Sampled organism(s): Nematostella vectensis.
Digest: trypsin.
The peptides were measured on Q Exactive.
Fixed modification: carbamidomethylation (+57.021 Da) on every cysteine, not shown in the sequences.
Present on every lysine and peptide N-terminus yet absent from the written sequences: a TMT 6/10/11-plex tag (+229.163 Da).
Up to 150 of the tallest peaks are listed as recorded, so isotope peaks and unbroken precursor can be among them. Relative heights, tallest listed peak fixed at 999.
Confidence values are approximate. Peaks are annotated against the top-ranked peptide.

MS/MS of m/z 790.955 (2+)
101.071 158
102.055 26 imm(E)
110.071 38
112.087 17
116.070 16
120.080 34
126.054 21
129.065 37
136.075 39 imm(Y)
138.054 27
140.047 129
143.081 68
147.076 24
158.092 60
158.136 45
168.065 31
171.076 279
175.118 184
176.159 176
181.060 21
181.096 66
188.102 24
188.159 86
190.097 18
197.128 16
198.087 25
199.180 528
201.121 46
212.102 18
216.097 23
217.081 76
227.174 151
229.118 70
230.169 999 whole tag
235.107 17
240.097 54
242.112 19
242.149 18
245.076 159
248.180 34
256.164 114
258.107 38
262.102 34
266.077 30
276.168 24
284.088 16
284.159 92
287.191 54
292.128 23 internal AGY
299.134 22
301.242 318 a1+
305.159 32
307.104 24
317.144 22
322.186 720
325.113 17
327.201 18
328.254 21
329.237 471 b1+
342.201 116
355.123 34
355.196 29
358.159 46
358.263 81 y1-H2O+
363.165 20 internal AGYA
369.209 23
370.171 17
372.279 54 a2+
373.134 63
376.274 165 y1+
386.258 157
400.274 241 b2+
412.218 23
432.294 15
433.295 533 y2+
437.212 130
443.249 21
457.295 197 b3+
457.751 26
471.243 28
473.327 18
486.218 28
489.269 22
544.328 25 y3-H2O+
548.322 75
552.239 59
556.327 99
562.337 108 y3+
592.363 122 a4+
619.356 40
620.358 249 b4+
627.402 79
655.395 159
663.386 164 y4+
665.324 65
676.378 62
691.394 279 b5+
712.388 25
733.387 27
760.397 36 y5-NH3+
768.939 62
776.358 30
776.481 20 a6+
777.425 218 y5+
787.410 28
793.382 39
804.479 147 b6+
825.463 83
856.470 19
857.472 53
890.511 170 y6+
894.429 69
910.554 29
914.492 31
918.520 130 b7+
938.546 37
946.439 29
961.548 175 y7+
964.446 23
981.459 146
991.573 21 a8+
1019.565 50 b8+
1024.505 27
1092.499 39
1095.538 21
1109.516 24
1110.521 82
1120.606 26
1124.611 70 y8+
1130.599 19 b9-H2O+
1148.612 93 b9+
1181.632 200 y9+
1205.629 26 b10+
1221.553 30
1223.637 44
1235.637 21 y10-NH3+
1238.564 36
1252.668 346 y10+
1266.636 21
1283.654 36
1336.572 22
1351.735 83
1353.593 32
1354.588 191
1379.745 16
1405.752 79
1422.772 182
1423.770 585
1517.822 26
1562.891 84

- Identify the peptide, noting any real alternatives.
  * VAGYALNTEGK 0.99

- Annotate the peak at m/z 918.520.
  The peak at m/z 918.520 comes from b7+, that is, the first 7 residues (VAGYALN), charge 1+.

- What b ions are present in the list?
  b1, b2, b3, b4, b5, b6, b7, b8, b9 and b10.

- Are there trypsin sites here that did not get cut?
  No, none.

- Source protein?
  Uncharacterized protein (NEMVEDRAFT_v1g212, A7SBZ1), residues 233 to 243 (not unique: other genes encoding it, 1).